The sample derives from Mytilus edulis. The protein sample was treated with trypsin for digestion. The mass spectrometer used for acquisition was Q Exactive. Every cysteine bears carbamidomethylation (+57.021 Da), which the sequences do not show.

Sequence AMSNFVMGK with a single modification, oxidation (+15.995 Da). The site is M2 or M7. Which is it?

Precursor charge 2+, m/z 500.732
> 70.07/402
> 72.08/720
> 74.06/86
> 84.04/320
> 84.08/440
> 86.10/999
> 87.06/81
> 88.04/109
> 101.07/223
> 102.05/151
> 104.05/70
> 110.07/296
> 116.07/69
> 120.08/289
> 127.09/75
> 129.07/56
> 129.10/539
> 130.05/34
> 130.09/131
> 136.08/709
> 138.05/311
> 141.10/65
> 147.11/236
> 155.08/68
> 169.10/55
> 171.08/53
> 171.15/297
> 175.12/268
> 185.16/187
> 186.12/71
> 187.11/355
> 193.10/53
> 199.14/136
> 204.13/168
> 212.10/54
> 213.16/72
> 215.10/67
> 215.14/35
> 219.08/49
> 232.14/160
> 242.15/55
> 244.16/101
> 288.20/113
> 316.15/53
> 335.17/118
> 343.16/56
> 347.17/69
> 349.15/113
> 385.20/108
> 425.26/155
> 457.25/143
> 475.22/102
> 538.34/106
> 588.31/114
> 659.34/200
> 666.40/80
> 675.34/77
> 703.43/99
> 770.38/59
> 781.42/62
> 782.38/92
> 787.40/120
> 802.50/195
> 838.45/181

The site is M2, that is, AM[Oxidation]SNFVMGK. Ion(s) b2 at 219.08, y3 at 335.17 and y7 at 782.38: match for M2, no match for M7.

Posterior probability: 0.99
Labelled peaks:
147.11 y1
204.13 y2
335.17 y3
782.38 y7
219.08 b2
129.10 y1-H2O
130.09 y1-NH3
186.12 y2-H2O
187.11 y2-NH3
155.08 b2-CH4SO
349.15 int. SNF
72.08 immonium V
84.08 immonium K-NH3
87.06 immonium N
104.05 immonium M
120.08 immonium F